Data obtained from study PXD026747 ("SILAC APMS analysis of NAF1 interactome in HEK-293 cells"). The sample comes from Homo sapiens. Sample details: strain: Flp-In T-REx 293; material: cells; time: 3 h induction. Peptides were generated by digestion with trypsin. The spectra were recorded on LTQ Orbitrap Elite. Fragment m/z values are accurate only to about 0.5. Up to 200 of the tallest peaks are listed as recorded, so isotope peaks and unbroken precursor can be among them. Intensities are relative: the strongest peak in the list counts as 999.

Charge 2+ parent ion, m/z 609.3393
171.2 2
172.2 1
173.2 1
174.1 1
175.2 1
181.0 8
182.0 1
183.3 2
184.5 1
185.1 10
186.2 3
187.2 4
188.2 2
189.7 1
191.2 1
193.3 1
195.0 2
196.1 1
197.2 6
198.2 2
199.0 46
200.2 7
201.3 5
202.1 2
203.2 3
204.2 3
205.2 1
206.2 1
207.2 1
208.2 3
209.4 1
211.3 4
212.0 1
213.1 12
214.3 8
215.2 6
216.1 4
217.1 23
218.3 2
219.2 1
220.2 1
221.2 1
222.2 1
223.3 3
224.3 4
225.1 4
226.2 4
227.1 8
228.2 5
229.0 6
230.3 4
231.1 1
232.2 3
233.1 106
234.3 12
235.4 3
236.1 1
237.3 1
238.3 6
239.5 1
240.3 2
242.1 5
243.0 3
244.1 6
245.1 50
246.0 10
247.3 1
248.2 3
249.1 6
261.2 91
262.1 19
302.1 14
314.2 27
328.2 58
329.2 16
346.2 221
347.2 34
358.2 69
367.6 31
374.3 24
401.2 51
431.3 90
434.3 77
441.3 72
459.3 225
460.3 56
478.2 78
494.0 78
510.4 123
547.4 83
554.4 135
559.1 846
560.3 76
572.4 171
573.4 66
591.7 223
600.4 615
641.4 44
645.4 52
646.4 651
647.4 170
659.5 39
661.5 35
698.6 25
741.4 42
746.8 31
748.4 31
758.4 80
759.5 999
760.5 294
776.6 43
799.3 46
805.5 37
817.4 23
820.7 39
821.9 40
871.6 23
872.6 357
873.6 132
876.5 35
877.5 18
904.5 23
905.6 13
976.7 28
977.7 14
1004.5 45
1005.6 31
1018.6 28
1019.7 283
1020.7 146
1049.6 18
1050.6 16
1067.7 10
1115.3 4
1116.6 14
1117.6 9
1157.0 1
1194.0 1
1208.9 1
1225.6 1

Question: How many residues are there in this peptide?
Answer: A total of 11 residues.

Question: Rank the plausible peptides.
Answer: TPFLLSGTSYK[Label:2H(4)]
Certainty: confident

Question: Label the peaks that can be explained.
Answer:
y2: 314.2
y3: 401.2
y6: 646.4
y7: 759.5
y8: 872.6
y9: 1019.7
y9²⁺: 510.4
y10²⁺: 559.1
b2: 199.0
b3: 346.2
b4: 459.3
b5: 572.4
b6: 659.5
b8: 817.4
b9: 904.5
y7-H2O: 741.4
b3-H2O: 328.2
b4-H2O: 441.3
b5-H2O: 554.4
b6-H2O: 641.4
a4: 431.3
a9: 876.5
precursor-H2O²⁺: 600.4
b4 isotope: 460.3
b5 isotope: 573.4
y6 isotope: 647.4
y7 isotope: 760.5
y8 isotope: 873.6
b9 isotope: 905.6
y9 isotope: 1020.7

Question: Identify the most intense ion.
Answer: The ion at m/z 759.5 is y7, corresponding to the last 7 residues (LSGTSYK), charge 1+.